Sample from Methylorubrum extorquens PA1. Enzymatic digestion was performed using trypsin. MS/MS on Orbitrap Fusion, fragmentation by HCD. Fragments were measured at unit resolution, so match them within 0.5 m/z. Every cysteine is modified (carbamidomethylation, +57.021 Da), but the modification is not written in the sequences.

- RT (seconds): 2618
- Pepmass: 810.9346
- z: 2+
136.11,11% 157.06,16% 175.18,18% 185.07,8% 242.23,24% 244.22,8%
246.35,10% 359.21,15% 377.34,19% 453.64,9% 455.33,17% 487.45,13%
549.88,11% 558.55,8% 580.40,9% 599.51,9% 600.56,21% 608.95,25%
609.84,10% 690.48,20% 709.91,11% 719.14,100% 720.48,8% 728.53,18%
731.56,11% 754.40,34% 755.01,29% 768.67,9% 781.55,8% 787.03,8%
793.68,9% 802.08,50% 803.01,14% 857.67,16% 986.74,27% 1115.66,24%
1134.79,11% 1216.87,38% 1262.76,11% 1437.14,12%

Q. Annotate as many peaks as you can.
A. 136.11 [Y immonium], 157.06 [a2+ or y1-H2O+], 175.18 [y1+], 185.07 [b2+], 242.23 [b3+], 246.35 [y2+], 359.21 [y3+], 377.34 [a4+], 487.45 [y4+], 558.55 [y9++], 600.56 [y5+], 608.95 [y10++], 690.48 [y11++], 719.14 [y12++], 728.53 [y6+], 754.40 [y13++], 802.08 [prec-H2O++], 857.67 [y7+], 986.74 [y8+], 1115.66 [y9+], 1134.79 [b10+], 1216.87 [y10+], 1262.76 [b11+]

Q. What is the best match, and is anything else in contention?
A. IAGYTEEEKLQIAR
Reliability: 99%

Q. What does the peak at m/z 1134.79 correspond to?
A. m/z 1134.79: b10+, the first 10 residues (IAGYTEEEKL), charge 1+.

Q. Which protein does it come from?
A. Lon protease (lon, A0AAX3WQH4), residues 496 to 509; the same sequence is also encoded elsewhere (other genes: 1).

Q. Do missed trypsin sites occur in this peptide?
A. Yes, 1; the enzyme did not cut after K9.

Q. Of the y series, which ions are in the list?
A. y1, y2, y3, y4, y5, y6, y7, y8, y9, y10, y11, y12 and y13.